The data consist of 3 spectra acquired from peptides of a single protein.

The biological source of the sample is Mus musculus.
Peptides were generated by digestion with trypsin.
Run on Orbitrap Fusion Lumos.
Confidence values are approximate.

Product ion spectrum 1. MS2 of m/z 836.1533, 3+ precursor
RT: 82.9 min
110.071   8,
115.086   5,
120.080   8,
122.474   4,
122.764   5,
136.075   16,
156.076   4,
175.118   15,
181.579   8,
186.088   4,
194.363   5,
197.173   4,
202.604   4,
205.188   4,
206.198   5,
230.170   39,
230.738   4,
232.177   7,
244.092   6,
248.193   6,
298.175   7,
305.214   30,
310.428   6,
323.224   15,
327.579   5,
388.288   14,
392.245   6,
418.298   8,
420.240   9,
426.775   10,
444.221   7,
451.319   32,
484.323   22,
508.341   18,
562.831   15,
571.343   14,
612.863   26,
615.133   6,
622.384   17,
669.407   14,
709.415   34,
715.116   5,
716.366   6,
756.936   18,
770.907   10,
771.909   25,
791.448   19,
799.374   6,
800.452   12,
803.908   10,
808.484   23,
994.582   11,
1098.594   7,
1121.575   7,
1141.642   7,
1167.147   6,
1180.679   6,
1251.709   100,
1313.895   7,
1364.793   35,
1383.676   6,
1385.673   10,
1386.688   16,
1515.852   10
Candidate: (tmtpro)-K(tmtpro)DNTGQIFSVVSNGK(tmtpro) - 0.99
Peak identities:
immonium F 120.080
tag ion 305.214
b2^2 426.775
y1 451.319
y2 508.341
b5^2 562.831
y3 622.384
y4 709.415
b8^2 756.936
b9^2 800.452
y5 808.484
y7 994.582
y8 1141.642
y10-18 1364.793

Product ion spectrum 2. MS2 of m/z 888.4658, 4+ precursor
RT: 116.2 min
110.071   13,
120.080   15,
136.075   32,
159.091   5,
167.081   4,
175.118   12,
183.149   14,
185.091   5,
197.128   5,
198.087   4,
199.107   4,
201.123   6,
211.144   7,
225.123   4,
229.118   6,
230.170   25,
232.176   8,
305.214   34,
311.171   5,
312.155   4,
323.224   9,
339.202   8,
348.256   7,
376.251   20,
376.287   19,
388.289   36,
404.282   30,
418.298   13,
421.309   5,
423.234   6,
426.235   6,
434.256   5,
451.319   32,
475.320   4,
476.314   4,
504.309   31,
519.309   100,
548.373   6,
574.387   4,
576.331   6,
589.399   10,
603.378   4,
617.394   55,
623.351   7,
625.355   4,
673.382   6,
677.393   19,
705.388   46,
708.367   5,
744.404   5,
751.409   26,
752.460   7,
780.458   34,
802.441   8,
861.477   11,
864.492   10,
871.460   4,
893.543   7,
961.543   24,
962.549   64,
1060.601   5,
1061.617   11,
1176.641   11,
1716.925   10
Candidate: (tmtpro)-AQLYIDC(cam)DK(tmtpro)MESAELDVPIQSIFTR - 0.99
Peak identities:
immonium F 120.080
immonium Y 136.075
y1 175.118
tag ion 305.214
internal-DVP 312.155
internal-PIQ 339.202
a1 348.256
b1 376.251
y3 423.234
internal-PIQS 426.235
a2 476.314
b2 504.309
a3 589.399
b3 617.394
y5 623.351
internal-C(cam)DK(tmtpro) 708.367
y6 751.409
a4 752.460
b4 780.458
y7 864.492
b5 893.543
y8 961.543

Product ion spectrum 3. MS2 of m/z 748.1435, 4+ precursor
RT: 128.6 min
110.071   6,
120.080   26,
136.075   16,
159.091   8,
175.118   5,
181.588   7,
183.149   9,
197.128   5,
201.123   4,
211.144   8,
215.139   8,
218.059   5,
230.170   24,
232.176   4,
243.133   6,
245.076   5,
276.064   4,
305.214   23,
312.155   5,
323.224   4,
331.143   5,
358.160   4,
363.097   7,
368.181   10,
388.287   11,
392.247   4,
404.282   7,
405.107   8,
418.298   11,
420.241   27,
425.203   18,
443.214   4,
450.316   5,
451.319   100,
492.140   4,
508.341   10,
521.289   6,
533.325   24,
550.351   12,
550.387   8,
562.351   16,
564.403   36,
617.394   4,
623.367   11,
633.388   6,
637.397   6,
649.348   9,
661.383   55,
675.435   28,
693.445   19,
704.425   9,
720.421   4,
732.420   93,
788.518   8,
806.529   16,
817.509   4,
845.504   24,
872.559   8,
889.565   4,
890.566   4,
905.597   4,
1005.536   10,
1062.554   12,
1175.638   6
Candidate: (tmtpro)-DLQAIC(cam)GLSC(cam)DELSSMVLELK(tmtpro) - 0.99
Peak identities:
internal-LS 201.123
internal-EL-28 215.139
internal-C(cam)G 218.059
internal-EL 243.133
internal-DE 245.076
internal-C(cam)D 276.064
tag ion 305.214
internal-IC(cam)G 331.143
internal-DEL 358.160
internal-SC(cam)D 363.097
a1 392.247
internal-C(cam)DE 405.107
b1 420.241
y1 451.319
internal-SC(cam)DE 492.140
b2 533.325
y2 564.403
a3 633.388
b3 661.383
y3-18 675.435
y3 693.445
a4 704.425
b4 732.420
y4-18 788.518
y4 806.529
a5 817.509
b5 845.504
y5 905.597
b6 1005.536
b7 1062.554
b8 1175.638

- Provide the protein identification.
  Thrombospondin-1 (Thbs1, P35441).

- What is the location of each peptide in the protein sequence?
  KDNTGQIFSVVSNGK (110-124), AQLYIDCDKMESAELDVPIQSIFTR (165-189), DLQAICGLSCDELSSMVLELK (265-285).

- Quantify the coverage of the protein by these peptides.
  Covered residues: 61/1170 (5%).